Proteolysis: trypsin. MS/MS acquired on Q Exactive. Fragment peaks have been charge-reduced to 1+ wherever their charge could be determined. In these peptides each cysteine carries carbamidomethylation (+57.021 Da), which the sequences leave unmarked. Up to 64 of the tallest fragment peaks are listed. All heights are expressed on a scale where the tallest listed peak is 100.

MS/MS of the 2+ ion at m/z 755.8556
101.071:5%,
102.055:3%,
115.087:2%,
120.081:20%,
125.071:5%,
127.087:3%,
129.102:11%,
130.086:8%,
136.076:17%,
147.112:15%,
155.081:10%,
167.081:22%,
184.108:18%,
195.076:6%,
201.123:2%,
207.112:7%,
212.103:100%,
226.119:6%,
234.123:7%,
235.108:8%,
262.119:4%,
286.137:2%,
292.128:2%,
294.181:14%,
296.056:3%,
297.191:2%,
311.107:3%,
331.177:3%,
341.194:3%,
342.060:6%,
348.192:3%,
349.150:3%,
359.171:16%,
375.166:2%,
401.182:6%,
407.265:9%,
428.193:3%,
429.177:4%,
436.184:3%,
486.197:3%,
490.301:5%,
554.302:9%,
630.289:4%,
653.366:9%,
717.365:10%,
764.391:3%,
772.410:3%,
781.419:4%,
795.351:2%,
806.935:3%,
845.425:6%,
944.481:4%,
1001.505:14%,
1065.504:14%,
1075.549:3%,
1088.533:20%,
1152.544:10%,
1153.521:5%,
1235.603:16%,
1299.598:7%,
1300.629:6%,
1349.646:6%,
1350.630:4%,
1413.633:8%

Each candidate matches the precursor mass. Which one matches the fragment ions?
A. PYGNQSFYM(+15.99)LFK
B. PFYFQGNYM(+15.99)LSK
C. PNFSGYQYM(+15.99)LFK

Candidate C: PNFSGYQYM(+15.99)LFK.

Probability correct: 99%
Ions assigned: 101.071 Imm-Q, 120.081 Imm-F, 129.102 y1-H2O, 130.086 y1-NH3, 136.076 Imm-Y, 147.112 y1, 184.108 a2, 195.076 b2-NH3, 207.112 int FS-CO, 212.103 b2, 234.123 int NF-CO, 235.108 int FS, 262.119 int NF, 292.128 int YQ, 294.181 y2, 311.107 int YM(+15.99), 331.177 a3, 349.150 int NFS, 359.171 b3, 407.265 y3, 428.193 b4-H2O, 429.177 b4-NH3, 436.184 int SGYQ, 486.197 b5-NH3, 490.301 y4-CH4SO, 554.302 y4, 653.366 y5-CH4SO, 717.365 y5, 781.419 y6-CH4SO, 845.425 y6, 944.481 y7-CH4SO, 1001.505 y8-CH4SO, 1065.504 y8, 1088.533 y9-CH4SO, 1152.544 y9, 1235.603 y10-CH4SO, 1299.598 y10, 1349.646 y11-CH4SO, 1413.633 y11